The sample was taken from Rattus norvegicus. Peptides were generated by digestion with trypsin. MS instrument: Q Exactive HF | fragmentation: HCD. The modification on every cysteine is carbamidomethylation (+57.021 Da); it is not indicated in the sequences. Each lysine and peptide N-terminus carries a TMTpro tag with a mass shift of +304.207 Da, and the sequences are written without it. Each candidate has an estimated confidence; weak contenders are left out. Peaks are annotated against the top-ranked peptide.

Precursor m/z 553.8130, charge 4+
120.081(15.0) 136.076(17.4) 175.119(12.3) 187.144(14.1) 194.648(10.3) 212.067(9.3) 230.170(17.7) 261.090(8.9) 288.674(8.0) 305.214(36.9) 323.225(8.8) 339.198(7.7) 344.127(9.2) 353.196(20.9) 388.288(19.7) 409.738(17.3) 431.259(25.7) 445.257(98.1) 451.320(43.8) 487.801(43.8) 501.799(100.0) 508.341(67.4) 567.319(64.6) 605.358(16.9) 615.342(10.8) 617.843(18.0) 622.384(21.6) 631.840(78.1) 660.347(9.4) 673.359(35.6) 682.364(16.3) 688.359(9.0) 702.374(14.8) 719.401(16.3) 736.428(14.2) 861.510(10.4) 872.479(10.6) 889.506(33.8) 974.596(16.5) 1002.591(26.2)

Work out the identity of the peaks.
b(6)(2+) (501.799); b(5)(2+) (445.257); b(8)(2+) (631.840); y(2) (508.341); b(7)(2+) (567.319); y(1) (451.320); cleaved tag (305.214); b(9)-18(2+) (673.359); b(5) (889.506); b(6) (1002.591); y(3) (622.384); b(3)(2+) (353.196); b(4)(2+) (409.738); y(3)-17 (605.358); a(6) (974.596); b(9)(2+) (682.364); y(4)-17 (719.401); y(4) (736.428); b(5)-17 (872.479); a(5) (861.510); b(3)-17 (688.359); internal ME (261.090); b(2)(2+) (288.674)

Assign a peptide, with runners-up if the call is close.
RDEIAIMETINNGK (prob. 99%)

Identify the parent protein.
4-trimethylaminobutyraldehyde dehydrogenase (Aldh9a1, Q9JLJ3), residues 88 to 101.

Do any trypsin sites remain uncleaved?
Number missed: 1, directly after R1.

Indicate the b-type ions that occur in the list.
b2, b3, b4, b5, b6, b7, b8 and b9.